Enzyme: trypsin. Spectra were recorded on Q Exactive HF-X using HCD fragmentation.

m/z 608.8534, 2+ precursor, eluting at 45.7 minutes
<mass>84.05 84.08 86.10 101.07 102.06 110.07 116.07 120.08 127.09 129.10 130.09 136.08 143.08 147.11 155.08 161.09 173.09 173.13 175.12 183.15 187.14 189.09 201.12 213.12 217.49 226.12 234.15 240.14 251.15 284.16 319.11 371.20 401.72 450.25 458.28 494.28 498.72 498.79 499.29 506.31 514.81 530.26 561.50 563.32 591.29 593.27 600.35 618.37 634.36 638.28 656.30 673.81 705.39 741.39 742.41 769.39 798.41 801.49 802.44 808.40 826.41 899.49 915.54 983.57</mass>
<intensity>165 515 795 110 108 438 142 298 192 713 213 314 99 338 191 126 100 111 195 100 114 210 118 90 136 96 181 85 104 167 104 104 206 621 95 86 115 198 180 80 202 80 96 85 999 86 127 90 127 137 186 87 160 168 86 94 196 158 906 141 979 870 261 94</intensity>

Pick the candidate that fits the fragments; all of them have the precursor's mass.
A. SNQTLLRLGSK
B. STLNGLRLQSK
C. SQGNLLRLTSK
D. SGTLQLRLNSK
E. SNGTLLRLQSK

STLNGLRLQSK, choice B.

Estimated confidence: 99%
Peak annotations:
mz,ion
84.05,Q-NH3 immonium
84.08,K-NH3 immonium
86.10,L/I immonium
101.07,Q immonium
129.10,y(1)-H2O
130.09,y(1)-NH3
147.11,y(1)
161.09,a(2)
189.09,b(2)
234.15,y(2)
284.16,b(3)-H2O
458.28,y(8)++
506.31,y(9)-NH3++
514.81,y(9)++
600.35,parent-NH3++
742.41,b(7)
801.49,y(7)
915.54,y(8)
983.57,b(9)